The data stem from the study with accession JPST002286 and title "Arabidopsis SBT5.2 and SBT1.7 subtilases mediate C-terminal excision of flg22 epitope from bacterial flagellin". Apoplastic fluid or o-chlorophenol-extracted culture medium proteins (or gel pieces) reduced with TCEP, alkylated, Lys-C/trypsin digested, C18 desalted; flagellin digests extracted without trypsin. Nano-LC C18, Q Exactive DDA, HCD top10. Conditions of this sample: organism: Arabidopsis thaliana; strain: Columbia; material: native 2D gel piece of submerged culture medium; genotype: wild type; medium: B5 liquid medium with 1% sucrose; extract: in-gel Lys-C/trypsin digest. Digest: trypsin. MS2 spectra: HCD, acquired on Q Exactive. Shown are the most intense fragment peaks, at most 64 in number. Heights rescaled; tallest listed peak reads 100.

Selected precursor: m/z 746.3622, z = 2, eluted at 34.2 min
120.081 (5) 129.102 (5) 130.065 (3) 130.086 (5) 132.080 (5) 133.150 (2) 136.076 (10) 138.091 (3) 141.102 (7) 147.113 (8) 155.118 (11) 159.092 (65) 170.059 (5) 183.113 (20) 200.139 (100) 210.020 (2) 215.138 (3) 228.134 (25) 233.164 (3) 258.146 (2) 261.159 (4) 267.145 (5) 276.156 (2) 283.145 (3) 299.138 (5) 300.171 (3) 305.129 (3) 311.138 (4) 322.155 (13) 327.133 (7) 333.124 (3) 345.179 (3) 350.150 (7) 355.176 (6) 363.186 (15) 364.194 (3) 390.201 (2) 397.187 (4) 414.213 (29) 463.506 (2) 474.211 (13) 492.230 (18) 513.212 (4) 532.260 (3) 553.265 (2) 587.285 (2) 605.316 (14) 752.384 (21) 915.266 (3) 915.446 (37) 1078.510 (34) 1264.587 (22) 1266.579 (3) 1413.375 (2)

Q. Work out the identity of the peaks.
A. 147.113 [y1], 276.156 [y2], 363.186 [y3], 492.230 [y4], 605.316 [y5], 752.384 [y6], 915.446 [y7], 1078.510 [y8], 1264.587 [y9], 228.134 [b2], 414.213 [b3], 129.102 [y1-H2O], 130.086 [y1-NH3], 258.146 [y2-H2O], 345.179 [y3-H2O], 397.187 [b3-NH3], 200.139 [a2], 233.164 [internal-FI-CO], 261.159 [internal-FI], 283.145 [internal-YF-CO], 299.138 [internal-YY-CO], 300.171 [internal-LW], 311.138 [internal-YF], 322.155 [internal-WY-CO], 327.133 [internal-YY], 350.150 [internal-WY], 390.201 [internal-FIE], 513.212 [internal-WYY], 553.265 [internal-YFIE], 587.285 [internal-YYFI], 120.081 [imm F], 136.076 [imm Y], 159.092 [imm W]

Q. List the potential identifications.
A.
1) NLWYYFIESEK (prob. 99%)